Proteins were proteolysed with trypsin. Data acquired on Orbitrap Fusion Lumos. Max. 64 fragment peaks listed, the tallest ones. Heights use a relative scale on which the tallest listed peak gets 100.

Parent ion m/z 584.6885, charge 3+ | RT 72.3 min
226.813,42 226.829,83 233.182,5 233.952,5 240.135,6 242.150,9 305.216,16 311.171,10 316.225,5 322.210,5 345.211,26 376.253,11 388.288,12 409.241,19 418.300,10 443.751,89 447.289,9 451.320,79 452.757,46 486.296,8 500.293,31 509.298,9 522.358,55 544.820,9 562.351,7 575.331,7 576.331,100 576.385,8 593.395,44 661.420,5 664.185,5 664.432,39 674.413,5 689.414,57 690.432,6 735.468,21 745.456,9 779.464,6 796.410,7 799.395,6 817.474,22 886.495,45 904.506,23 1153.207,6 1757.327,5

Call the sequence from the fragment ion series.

For precursor m/z 584.6885 and charge 3+: neutral mass 1751.044 Da.

We read the y series from the C-terminus, starting from water plus a proton (19.018):
y1 451.320: +432.302 = K(+304.21)
y2 522.358: +71.038 = A
y3 593.395: +71.037 = A
y4 664.432: +71.037 = A
y5 735.468: +71.036 = A
Going from the last y ion to the whole peptide (MH+): 1016.58 = residues not identified by this step

Series: b; read from: N-terminus; start: a proton (1.007):
b1 376.253: +375.246 = A with the terminal +304.21
b2 447.289: +71.036 = A
b3 576.331: +129.042 = E
b4 689.414: +113.083 = L/I
b5 817.474: +128.060 = Q
b6 904.506: +87.032 = S

Between the cleavages of b 904.506 and y 735.468, by the precursor mass: 113.08 = L/I

The match is [+304.2071]-AAELQSLAAAAK[+304.2071] (calculated mass 1751.044 Da). These steps cannot tell L from I.

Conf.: high, 99%
Interpreted peaks: 576.331 -> b3, 451.320 -> y1, 689.414 -> b4, 522.358 -> y2, 886.495 -> b6-H2O, 593.395 -> y3, 664.432 -> y4, 904.506 -> b6, 817.474 -> b5, 735.468 -> y5, 305.216 -> intact tag, 376.253 -> b1, 447.289 -> b2, 242.150 -> internal LQ, 661.420 -> a4